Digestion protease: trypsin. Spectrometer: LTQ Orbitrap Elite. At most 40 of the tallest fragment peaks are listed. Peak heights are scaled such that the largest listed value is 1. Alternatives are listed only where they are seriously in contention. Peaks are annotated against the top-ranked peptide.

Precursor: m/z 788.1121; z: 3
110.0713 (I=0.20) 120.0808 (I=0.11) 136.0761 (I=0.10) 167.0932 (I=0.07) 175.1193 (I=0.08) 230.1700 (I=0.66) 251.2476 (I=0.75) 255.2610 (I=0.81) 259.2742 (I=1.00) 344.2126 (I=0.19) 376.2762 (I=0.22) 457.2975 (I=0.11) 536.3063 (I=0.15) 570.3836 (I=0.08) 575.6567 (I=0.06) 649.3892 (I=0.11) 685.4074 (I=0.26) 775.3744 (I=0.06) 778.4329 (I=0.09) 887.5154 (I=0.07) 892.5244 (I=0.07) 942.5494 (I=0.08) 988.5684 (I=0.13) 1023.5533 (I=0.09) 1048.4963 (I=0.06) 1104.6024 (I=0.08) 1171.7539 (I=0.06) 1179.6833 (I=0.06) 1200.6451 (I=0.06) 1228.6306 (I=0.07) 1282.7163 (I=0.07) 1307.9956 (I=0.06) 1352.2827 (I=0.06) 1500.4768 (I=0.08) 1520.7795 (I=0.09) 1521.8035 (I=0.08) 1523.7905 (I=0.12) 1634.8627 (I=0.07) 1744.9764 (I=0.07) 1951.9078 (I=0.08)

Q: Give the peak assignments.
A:
376.28 → y1 +K[+229.1629]
778.43 → y4 +LC[+57.0215]E
988.57 → y6 +PI
344.21 → b1 +[+229.1629]-N
457.30 → b2 +I
570.38 → b3 +L
685.41 → b4 +N[+0.9840]
942.55 → b7 +GTV
120.08 → immonium F
230.17 → cleaved tag

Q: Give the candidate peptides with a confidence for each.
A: [+229.1629]-NILN[+0.9840]GTVFREPILC[+57.0215]EK[+229.1629] (0.95)

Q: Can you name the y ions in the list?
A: y1, y4 and y6.

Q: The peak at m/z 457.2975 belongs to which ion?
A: Peak m/z 457.2975 -> b2: the first 2 residues (NI), charge 1+.